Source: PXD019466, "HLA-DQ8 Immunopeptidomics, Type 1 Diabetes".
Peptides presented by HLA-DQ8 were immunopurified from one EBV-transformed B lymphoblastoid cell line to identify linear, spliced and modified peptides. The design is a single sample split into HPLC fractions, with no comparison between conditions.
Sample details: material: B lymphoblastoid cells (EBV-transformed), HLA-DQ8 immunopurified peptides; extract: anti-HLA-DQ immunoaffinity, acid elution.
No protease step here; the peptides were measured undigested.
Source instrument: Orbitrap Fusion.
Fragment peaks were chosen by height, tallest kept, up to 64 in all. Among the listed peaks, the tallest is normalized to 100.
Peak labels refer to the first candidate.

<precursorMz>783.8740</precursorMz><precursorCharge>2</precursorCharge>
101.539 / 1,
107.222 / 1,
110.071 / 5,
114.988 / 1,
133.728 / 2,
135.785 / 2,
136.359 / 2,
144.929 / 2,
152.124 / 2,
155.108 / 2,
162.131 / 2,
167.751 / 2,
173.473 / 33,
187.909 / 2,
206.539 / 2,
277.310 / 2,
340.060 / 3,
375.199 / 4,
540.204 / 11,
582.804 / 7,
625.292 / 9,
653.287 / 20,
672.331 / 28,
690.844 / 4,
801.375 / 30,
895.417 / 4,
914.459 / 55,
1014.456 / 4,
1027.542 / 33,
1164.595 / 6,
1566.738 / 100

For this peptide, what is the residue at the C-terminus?
Arginine [R].

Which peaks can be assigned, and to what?
  1566.738 prec
  914.459 y8
  1027.542 y9
  801.375 y7
  672.331 y6
  653.287 b6
  540.204 b5
  625.292 a6
  582.804 y10^2
  1164.595 y10
  110.071 H immonium
  375.199 y3
  895.417 b8
  690.844 y12^2

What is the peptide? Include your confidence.
GESEHLLEPAEAER (99%)